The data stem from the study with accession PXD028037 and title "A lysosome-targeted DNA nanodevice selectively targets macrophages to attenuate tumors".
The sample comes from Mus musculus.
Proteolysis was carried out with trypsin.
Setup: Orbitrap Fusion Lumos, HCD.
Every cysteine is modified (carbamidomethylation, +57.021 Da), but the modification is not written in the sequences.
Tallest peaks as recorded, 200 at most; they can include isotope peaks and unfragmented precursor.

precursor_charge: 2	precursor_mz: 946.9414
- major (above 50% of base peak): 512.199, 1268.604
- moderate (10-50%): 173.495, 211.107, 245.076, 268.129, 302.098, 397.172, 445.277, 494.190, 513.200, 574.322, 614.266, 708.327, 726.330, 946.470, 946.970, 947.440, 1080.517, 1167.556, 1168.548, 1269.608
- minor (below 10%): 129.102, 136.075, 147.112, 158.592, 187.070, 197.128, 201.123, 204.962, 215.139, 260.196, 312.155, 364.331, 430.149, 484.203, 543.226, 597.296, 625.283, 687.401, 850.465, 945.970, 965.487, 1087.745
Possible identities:
* LN(-17.03)GEDITSDDYLENALK | fair
Neutral mass: 1891.868 Da
Explained peaks: 147.112 y1 +K, 260.196 y2 +L, 445.277 y4 +NA, 574.322 y5 +E, 687.401 y6 +L, 850.465 y7 +Y, 965.487 y8 +D, 1080.517 y9 +D, 1167.556 y10 +S, 1268.604 y11 +T, 211.107 b2 +LN(-17.03), 268.129 b3 +G, 397.172 b4 +E, 512.199 b5 +D, 625.283 b6 +I, 726.330 b7 +T, 129.102 y1-H2O, 494.190 b5-H2O, 708.327 b7-H2O, 484.203 a5, 187.070 internal GE, 197.128 internal IT-H2O, 215.139 internal IT, 245.076 internal ED, 302.098 internal GED, 136.075 imm Y, 513.200 b5 13C, 1269.608 y11 13C